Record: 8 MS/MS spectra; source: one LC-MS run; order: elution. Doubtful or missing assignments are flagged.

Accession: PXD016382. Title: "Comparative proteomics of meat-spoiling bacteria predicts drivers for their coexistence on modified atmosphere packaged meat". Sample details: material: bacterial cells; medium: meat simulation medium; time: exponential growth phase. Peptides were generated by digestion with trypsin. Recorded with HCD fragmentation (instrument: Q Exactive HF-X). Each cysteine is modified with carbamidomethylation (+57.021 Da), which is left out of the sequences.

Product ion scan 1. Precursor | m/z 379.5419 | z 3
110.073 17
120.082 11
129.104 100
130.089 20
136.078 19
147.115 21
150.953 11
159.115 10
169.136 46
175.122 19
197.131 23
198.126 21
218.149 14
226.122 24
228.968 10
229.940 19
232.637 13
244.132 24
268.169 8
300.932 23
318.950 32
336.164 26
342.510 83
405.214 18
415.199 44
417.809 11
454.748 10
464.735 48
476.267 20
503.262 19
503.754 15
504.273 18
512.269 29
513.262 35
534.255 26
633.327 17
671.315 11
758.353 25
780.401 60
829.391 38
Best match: IN[Deamidated]KFETQQK
ID confidence: 99%
Peak identities:
110.073 17 n/a
120.082 11 imm F
129.104 100 y1-H2O
130.089 20 y1-NH3
136.078 19 n/a
147.115 21 y1
150.953 11 n/a
159.115 10 n/a
169.136 46 n/a
175.122 19 n/a
197.131 23 n/a
198.126 21 n/a
218.149 14 n/a
226.122 24 n/a
228.968 10 n/a
229.940 19 n/a
232.637 13 n/a
244.132 24 b4-NH3 2+
268.169 8 n/a
300.932 23 n/a
318.950 32 n/a
336.164 26 n/a
342.510 83 n/a
405.214 18 n/a
415.199 44 n/a
417.809 11 n/a
454.748 10 y7 2+
464.735 48 n/a
476.267 20 n/a
503.262 19 y8-H2O 2+
503.754 15 y8-NH3 2+
504.273 18 b4
512.269 29 y8 2+
513.262 35 n/a
534.255 26 n/a
633.327 17 b5
671.315 11 n/a
758.353 25 n/a
780.401 60 y6
829.391 38 n/a

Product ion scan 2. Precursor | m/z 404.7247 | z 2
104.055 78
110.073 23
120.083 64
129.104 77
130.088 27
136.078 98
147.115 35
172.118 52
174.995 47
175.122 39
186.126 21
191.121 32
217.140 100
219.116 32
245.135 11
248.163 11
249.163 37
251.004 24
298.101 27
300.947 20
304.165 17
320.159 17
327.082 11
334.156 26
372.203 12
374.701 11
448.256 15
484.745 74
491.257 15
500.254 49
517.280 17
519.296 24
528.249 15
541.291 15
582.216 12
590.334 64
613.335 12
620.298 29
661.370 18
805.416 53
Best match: FAAAATTR
ID confidence: 99%
Peak identities:
104.055 78 n/a
110.073 23 n/a
120.083 64 imm F
129.104 77 n/a
130.088 27 n/a
136.078 98 n/a
147.115 35 n/a
172.118 52 n/a
174.995 47 n/a
175.122 39 y1
186.126 21 n/a
191.121 32 a2
217.140 100 n/a
219.116 32 b2
245.135 11 n/a
248.163 11 n/a
249.163 37 n/a
251.004 24 n/a
298.101 27 n/a
300.947 20 n/a
304.165 17 n/a
320.159 17 n/a
327.082 11 n/a
334.156 26 n/a
372.203 12 n/a
374.701 11 n/a
448.256 15 y4
484.745 74 n/a
491.257 15 n/a
500.254 49 n/a
517.280 17 n/a
519.296 24 y5
528.249 15 n/a
541.291 15 n/a
582.216 12 n/a
590.334 64 y6
613.335 12 n/a
620.298 29 n/a
661.370 18 y7
805.416 53 n/a

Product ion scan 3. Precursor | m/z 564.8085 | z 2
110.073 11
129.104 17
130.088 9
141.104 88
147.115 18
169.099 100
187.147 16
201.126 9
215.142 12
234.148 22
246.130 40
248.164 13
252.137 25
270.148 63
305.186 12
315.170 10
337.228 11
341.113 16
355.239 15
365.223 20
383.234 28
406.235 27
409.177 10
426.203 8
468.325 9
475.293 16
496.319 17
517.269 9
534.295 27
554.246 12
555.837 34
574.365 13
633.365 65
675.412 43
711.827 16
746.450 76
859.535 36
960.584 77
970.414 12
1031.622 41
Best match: END[Dehydrated]ITVNITK
ID confidence: 25%
Other possibilities: E[Dehydrated]NDITVNITK [15%]
The site of the modification is ambiguous.
Peak identities under the best match:
110.073 11 n/a
129.104 17 y1-H2O
130.088 9 y1-NH3
141.104 88 n/a
147.115 18 y1
169.099 100 n/a
187.147 16 n/a
201.126 9 n/a
215.142 12 n/a
234.148 22 n/a
246.130 40 n/a
248.164 13 y2
252.137 25 n/a
270.148 63 n/a
305.186 12 n/a
315.170 10 n/a
337.228 11 n/a
341.113 16 b3
355.239 15 n/a
365.223 20 n/a
383.234 28 n/a
406.235 27 n/a
409.177 10 n/a
426.203 8 n/a
468.325 9 n/a
475.293 16 y4
496.319 17 n/a
517.269 9 n/a
534.295 27 n/a
554.246 12 n/a
555.837 34 n/a
574.365 13 y5
633.365 65 n/a
675.412 43 y6
711.827 16 n/a
746.450 76 n/a
859.535 36 n/a
960.584 77 n/a
970.414 12 n/a
1031.622 41 n/a

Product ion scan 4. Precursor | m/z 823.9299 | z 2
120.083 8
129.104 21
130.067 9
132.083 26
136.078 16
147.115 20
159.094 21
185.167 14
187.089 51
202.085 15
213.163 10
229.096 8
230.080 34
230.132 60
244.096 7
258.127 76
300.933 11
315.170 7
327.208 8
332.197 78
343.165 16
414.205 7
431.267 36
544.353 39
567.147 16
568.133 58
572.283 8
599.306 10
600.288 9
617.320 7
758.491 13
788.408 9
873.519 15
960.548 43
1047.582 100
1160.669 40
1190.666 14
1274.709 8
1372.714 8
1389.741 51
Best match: AWN[Deamidated]NLSSDTILVGQK
ID confidence: 90%
Other possibilities: AWNN[Deamidated]LSSDTILVGQK [10%]
The site of the modification is ambiguous.
Peak identities under the best match:
120.083 8 n/a
129.104 21 y1-H2O
130.067 9 n/a
132.083 26 n/a
136.078 16 n/a
147.115 20 y1
159.094 21 imm W
185.167 14 LV-CO internal
187.089 51 n/a
202.085 15 N[Deamidated]N-CO internal
213.163 10 LV internal
229.096 8 n/a
230.080 34 N[Deamidated]N internal
230.132 60 a2
244.096 7 n/a
258.127 76 b2
300.933 11 n/a
315.170 7 y3-NH3
327.208 8 n/a
332.197 78 y3
343.165 16 N[Deamidated]NL internal
414.205 7 n/a
431.267 36 y4
544.353 39 y5
567.147 16 n/a
568.133 58 n/a
572.283 8 n/a
599.306 10 n/a
600.288 9 b5
617.320 7 n/a
758.491 13 y7
788.408 9 y14 2+
873.519 15 y8
960.548 43 y9
1047.582 100 y10
1160.669 40 y11
1190.666 14 n/a
1274.709 8 y12
1372.714 8 y13-NH3
1389.741 51 y13

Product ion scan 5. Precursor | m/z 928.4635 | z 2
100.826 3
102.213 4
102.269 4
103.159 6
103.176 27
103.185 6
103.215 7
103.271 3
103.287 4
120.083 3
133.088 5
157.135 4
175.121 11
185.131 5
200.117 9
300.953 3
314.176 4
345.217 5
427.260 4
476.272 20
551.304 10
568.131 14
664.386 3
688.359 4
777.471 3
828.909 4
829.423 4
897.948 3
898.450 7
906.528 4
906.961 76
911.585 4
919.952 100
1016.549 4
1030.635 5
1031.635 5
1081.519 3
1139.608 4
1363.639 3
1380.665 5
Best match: [Carbamyl]-RPGEEVENLTPDIMGR
ID confidence: 40%
Peak identities:
100.826 3 n/a
102.213 4 n/a
102.269 4 n/a
103.159 6 n/a
103.176 27 n/a
103.185 6 n/a
103.215 7 n/a
103.271 3 n/a
103.287 4 n/a
120.083 3 n/a
133.088 5 n/a
157.135 4 n/a
175.121 11 y1
185.131 5 n/a
200.117 9 b1
300.953 3 n/a
314.176 4 n/a
345.217 5 n/a
427.260 4 n/a
476.272 20 y4
551.304 10 n/a
568.131 14 n/a
664.386 3 n/a
688.359 4 y6
777.471 3 n/a
828.909 4 y15 2+
829.423 4 n/a
897.948 3 n/a
898.450 7 n/a
906.528 4 n/a
906.961 76 n/a
911.585 4 n/a
919.952 100 precursor-NH3 2+
1016.549 4 n/a
1030.635 5 n/a
1031.635 5 n/a
1081.519 3 n/a
1139.608 4 n/a
1363.639 3 b12-NH3
1380.665 5 b12

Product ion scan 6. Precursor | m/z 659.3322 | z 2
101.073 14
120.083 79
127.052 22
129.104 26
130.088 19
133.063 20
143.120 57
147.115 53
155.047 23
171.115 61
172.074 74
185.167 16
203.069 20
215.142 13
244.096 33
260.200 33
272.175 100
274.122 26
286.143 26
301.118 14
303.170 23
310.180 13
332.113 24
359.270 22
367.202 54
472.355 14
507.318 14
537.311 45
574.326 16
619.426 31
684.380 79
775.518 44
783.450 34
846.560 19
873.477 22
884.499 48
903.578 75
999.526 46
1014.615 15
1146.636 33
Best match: GNFN[Deamidated]TVFGIGYK
ID confidence: 99%
Peak identities:
101.073 14 n/a
120.083 79 imm F
127.052 22 n/a
129.104 26 y1-H2O
130.088 19 y1-NH3
133.063 20 n/a
143.120 57 GI-CO internal
147.115 53 y1
155.047 23 b2-NH3
171.115 61 GI internal
172.074 74 b2
185.167 16 n/a
203.069 20 n/a
215.142 13 n/a
244.096 33 n/a
260.200 33 n/a
272.175 100 n/a
274.122 26 n/a
286.143 26 n/a
301.118 14 n/a
303.170 23 n/a
310.180 13 y2
332.113 24 n/a
359.270 22 n/a
367.202 54 y3
472.355 14 n/a
507.318 14 n/a
537.311 45 y5
574.326 16 n/a
619.426 31 n/a
684.380 79 y6
775.518 44 n/a
783.450 34 y7
846.560 19 n/a
873.477 22 n/a
884.499 48 y8
903.578 75 n/a
999.526 46 y9
1014.615 15 n/a
1146.636 33 n/a

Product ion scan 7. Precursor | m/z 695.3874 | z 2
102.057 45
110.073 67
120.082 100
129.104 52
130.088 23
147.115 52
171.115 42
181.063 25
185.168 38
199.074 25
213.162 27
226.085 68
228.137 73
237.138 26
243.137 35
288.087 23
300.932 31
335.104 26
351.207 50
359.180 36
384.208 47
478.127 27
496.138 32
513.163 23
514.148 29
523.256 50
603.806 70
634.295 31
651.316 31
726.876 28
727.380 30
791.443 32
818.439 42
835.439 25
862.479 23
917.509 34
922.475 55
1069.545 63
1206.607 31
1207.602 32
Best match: LNMLVLADDSGLK at M+1
ID confidence: 99%
Peak identities:
102.057 45 n/a
110.073 67 n/a
120.082 100 n/a
129.104 52 y1-H2O
130.088 23 y1-NH3
147.115 52 y1
171.115 42 n/a
181.063 25 n/a
185.168 38 n/a
199.074 25 n/a
213.162 27 n/a
226.085 68 n/a
228.137 73 b2
237.138 26 n/a
243.137 35 n/a
288.087 23 n/a
300.932 31 n/a
335.104 26 n/a
351.207 50 n/a
359.180 36 b3
384.208 47 n/a
478.127 27 n/a
496.138 32 n/a
513.163 23 n/a
514.148 29 n/a
523.256 50 n/a
603.806 70 n/a
634.295 31 n/a
651.316 31 n/a
726.876 28 n/a
727.380 30 n/a
791.443 32 n/a
818.439 42 y8
835.439 25 n/a
862.479 23 n/a
917.509 34 y9
922.475 55 n/a
1069.545 63 n/a
1206.607 31 n/a
1207.602 32 n/a

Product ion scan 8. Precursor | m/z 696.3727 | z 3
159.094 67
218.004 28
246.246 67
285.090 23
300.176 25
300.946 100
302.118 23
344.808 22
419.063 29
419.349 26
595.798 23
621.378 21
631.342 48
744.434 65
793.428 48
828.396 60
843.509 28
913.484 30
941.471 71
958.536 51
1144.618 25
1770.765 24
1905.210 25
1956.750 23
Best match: IDRQDEAIWDVLEDVIR at M+2
ID confidence: 90%
Peak identities:
159.094 67 imm W
218.004 28 n/a
246.246 67 n/a
285.090 23 n/a
300.176 25 IW internal
300.946 100 n/a
302.118 23 WD internal
344.808 22 n/a
419.063 29 n/a
419.349 26 n/a
595.798 23 n/a
621.378 21 n/a
631.342 48 y5
744.434 65 y6
793.428 48 n/a
828.396 60 b7
843.509 28 y7
913.484 30 a8
941.471 71 b8
958.536 51 y8
1144.618 25 y9
1770.765 24 n/a
1905.210 25 n/a
1956.750 23 n/a